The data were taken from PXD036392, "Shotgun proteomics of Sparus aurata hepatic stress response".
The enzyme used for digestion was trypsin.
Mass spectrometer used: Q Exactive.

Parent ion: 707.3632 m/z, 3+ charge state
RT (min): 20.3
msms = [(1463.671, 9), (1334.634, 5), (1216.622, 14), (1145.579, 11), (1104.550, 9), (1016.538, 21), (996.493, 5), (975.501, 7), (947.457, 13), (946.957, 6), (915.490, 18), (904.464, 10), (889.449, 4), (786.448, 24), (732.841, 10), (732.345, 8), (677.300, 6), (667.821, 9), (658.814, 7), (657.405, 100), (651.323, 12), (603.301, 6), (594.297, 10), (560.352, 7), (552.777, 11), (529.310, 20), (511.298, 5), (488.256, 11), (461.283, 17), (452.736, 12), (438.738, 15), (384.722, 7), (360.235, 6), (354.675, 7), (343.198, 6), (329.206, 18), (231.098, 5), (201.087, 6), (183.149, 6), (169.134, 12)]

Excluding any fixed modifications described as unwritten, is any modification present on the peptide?
Reportable modification: yes; deamidation on N3.

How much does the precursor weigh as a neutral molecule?
It comes to 2119.068 Da, via (m/z − 1.00728) × 3.

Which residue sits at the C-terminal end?
Lysine (K).

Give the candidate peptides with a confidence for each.
KVN(deam)GNHGPVAETEEPVTGRK, 99%

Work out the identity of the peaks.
{"201.087": "int. AE", "231.098": "int. ET", "329.206": "y6++", "343.198": "b3", "354.675": "b7++", "360.235": "y3", "384.722": "y7-H2O++", "452.736": "b9++", "461.283": "y4", "488.256": "b10++", "511.298": "int. PVTGR", "552.777": "b11++", "560.352": "y5", "594.297": "b12-H2O++", "603.301": "b12++", "651.323": "b6", "657.405": "y6", "658.814": "b13-H2O++", "667.821": "b13++", "732.345": "b14++", "732.841": "b14++ isotope", "786.448": "y7", "889.449": "y17++", "904.464": "b9", "915.490": "y8", "946.957": "y18++", "947.457": "y18++ isotope", "975.501": "b10", "996.493": "y19++", "1016.538": "y9", "1104.550": "b11", "1145.579": "y10", "1216.622": "y11", "1334.634": "b13", "1463.671": "b14"}

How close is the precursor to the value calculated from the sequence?
Error in ppm: +0.9 (calculated m/z 707.3625).